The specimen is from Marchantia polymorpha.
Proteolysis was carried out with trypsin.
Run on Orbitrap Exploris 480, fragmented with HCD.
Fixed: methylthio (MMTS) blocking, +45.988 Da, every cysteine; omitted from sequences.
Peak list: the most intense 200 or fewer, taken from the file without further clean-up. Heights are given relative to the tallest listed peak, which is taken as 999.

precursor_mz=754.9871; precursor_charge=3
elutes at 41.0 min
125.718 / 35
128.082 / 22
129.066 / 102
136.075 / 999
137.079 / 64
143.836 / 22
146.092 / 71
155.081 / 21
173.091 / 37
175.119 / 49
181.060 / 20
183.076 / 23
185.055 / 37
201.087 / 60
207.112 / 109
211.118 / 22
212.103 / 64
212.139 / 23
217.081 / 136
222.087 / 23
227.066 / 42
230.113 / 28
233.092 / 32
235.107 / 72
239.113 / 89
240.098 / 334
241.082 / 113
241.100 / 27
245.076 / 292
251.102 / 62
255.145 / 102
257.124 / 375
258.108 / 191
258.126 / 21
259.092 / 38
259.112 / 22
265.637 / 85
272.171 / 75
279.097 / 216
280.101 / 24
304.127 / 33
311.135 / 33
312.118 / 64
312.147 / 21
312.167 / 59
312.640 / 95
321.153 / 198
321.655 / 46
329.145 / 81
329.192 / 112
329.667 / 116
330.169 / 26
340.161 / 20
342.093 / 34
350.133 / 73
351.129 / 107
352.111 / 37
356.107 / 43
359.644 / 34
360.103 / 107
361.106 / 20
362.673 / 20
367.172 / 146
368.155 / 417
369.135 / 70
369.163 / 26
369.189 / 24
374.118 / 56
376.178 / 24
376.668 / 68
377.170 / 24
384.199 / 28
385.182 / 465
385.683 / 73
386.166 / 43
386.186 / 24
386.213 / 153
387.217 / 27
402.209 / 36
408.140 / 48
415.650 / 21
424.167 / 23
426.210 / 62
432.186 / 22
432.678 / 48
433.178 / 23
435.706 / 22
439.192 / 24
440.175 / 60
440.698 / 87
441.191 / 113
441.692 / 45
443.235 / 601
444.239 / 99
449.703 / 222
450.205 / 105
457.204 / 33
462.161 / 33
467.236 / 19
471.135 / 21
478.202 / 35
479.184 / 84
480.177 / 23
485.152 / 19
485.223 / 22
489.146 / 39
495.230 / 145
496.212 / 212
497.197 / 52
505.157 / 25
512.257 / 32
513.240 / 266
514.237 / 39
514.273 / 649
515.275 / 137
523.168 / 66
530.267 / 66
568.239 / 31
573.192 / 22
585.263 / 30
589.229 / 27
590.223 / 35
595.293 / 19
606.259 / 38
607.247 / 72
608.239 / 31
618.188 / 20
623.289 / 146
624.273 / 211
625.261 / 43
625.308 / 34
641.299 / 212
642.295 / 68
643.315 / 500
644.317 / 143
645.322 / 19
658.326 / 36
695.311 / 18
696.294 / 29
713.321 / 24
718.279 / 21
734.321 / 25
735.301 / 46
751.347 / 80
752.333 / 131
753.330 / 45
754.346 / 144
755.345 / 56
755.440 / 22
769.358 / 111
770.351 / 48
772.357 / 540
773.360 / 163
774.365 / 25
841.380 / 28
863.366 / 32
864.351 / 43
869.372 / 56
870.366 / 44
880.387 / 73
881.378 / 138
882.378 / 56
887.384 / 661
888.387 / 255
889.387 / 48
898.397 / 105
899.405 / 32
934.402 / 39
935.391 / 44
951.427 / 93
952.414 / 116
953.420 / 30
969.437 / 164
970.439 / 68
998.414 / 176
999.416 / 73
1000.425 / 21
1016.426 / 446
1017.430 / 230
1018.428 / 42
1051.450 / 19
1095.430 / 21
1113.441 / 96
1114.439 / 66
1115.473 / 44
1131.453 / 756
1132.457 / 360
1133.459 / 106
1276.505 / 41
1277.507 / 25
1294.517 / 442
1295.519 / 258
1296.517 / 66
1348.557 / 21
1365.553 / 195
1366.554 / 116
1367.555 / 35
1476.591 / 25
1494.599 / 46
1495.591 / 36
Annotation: 129.066 is AG internal; 136.075 is Y immonium; 137.079 is Y immonium 13C; 155.081 is GP internal; 173.091 is EA-CO internal; 175.119 is y1; 183.076 is EA-H2O internal; 201.087 is EA internal; 207.112 is AY-CO internal; 212.103 is GGP internal; 217.081 is DE-CO internal; 227.066 is DE-H2O internal; 230.113 is QE-CO internal; 235.107 is AY internal; 239.113 is b2-H2O; 240.098 is b2-NH3; 241.082 is EE-H2O internal; 241.100 is b2-NH3 13C; 245.076 is DE internal; 251.102 is YD-CO internal; 255.145 is y2-NH3; 257.124 is b2; 258.108 is QE internal; 258.126 is b2 13C; 259.092 is EE internal; 259.112 is QE internal 13C; 272.171 is y2; 279.097 is YD internal; 280.101 is YD internal 13C; 311.135 is QEA-H2O internal; 312.167 is y3-NH3; 329.145 is QEA internal; 329.192 is y3; 342.093 is DED-H2O internal; 350.133 is AYD internal; 356.107 is EDE-H2O internal; 360.103 is DED internal; 361.106 is DED internal 13C; 367.172 is b3-H2O; 368.155 is b3-NH3; 369.163 is b3-NH3 13C; 369.189 is y4-NH3; 374.118 is EDE internal; 385.182 is b3; 386.166 is QQE internal; 386.186 is b3 13C; 386.213 is y4; 387.217 is y4 13C; 408.140 is YDE internal; 426.210 is y5-NH3; 443.235 is y5; 444.239 is y5 13C; 457.204 is QQEA internal; 489.146 is DEDE internal; 495.230 is b4-H2O; 496.212 is b4-NH3; 513.240 is b4; 514.273 is y6; 515.275 is y6 13C; 523.168 is YDED internal; 623.289 is b5-H2O; 624.273 is b5-NH3; 625.308 is y7-H2O; 641.299 is b5; 643.315 is y7; 644.317 is y7 13C; 645.322 is y7 13C2; 751.347 is b6-H2O; 752.333 is b6-NH3; 753.330 is b6-NH3 13C; 769.358 is b6; 772.357 is y8; 773.360 is y8 13C; 774.365 is y8 13C2; 869.372 is y9-H2O; 880.387 is b7-H2O; 881.378 is b7-NH3; 882.378 is b7-NH3 13C; 887.384 is y9; 888.387 is y9 13C; 889.387 is y9 13C2; 898.397 is b7; 899.405 is b7 13C; 951.427 is b8-H2O; 952.414 is b8-NH3; 953.420 is b8-NH3 13C; 969.437 is b8; 970.439 is b8 13C; 998.414 is y10-H2O; 999.416 is y10-H2O 13C; 1000.425 is y10-H2O 13C2; 1016.426 is y10; 1017.430 is y10 13C; 1018.428 is y10 13C2; 1113.441 is y11-H2O; 1114.439 is y11-H2O 13C; 1115.473 is b9-NH3; 1131.453 is y11; 1132.457 is y11 13C; 1133.459 is y11 13C2; 1276.505 is y12-H2O; 1277.507 is y12-H2O 13C; 1294.517 is y12; 1295.519 is y12 13C; 1296.517 is y12 13C2; 1365.553 is y13; 1366.554 is y13 13C; 1367.555 is y13 13C2; 1476.591 is y14-H2O; 1494.599 is y14; 1495.591 is y14 13C
Putative peptide: QQQQQQEAYDEDEEAGGGPR (prob. 99%)
PTMs: none; Elemental formula: C90H135N29O40; Theoretical neutral mass: 2261.9421 Da; Error: -1.2 ppm; Share of listed intensity explained: 80%; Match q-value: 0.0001; Protein match: Uncharacterized protein (Mp_5g00390, A0AAF6BDF6); Residues: 396-415